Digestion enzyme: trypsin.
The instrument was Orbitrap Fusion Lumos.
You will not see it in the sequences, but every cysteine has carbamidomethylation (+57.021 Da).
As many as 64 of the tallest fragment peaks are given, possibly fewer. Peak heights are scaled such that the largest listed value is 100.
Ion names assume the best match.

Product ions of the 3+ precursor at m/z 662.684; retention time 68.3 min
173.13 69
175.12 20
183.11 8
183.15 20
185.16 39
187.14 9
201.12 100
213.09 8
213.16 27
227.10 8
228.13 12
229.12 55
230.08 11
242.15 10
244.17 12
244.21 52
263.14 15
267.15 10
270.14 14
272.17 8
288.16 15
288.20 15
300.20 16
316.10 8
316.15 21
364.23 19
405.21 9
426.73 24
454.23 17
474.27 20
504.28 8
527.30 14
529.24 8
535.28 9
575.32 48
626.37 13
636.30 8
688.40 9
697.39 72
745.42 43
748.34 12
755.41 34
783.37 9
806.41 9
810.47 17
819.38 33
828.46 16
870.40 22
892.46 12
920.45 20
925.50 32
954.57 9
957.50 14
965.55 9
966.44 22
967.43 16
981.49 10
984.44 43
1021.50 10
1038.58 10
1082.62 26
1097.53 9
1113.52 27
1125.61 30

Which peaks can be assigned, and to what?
{"175.12": "y1", "288.20": "y2", "364.23": "b3", "426.73": "b7²⁺", "474.27": "y4", "527.30": "b4", "529.24": "internal HYVE", "575.32": "y5", "626.37": "b5", "688.40": "y6", "745.42": "y7", "755.41": "b6", "828.46": "y8-CH4SO", "892.46": "y8", "957.50": "y9-CH4SO", "965.55": "b8", "1021.50": "y9"}

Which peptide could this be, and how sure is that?
LLHYVEPIEM(ox)GLTGELR
Confidence: 99%
Likely interfering peptide: DLINSFM(ox)DNIK, 2+, precursor 663.32. Ions: b2 229.12, y5 636.30, y6 783.37, y7 870.40, y8 984.44, y9 1097.53